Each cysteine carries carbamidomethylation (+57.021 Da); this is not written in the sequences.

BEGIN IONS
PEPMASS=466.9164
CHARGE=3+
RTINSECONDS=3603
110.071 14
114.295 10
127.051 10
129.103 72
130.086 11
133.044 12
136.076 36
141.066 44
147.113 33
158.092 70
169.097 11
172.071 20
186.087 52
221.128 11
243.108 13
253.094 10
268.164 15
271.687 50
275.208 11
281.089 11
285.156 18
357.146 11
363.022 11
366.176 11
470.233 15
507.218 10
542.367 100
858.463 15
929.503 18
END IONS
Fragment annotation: 129.10 -> y1-H2O, 130.09 -> y1-NH3, 147.11 -> y1, 158.09 -> a2, 169.10 -> internal PA, 172.07 -> internal GN, 186.09 -> b2, 243.11 -> b3, 268.16 -> internal PAV, 271.69 -> y5²⁺, 275.21 -> y2, 285.16 -> internal GNL, 357.15 -> b4, 470.23 -> b5, 542.37 -> y5, 858.46 -> y8, 929.50 -> y9
Assignment: NAGNLANSDPAVKK
Match confidence: near certain
Alternatives: none found
Chemical formula: C58H99N19O21; Precursor mass error: +0.8 ppm; Cleavages seen: 8 of 13; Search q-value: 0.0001; Protein match: ATP synthase-coupling factor 6, mitochondrial (atp-4, O16517); Organism: Caenorhabditis elegans; Precursor neutral mass: 1397.727 Da; Residues the ladder does not order: N1-A2, N7-D9, P10-V12

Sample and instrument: The sample was prepared from Caenorhabditis elegans. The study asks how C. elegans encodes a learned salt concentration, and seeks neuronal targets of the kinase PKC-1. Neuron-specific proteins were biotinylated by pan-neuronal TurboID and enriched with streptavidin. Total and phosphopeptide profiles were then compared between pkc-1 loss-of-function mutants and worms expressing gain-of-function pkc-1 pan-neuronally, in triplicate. Proteolytic enzyme: trypsin. These are HCD spectra acquired on Q Exactive HF.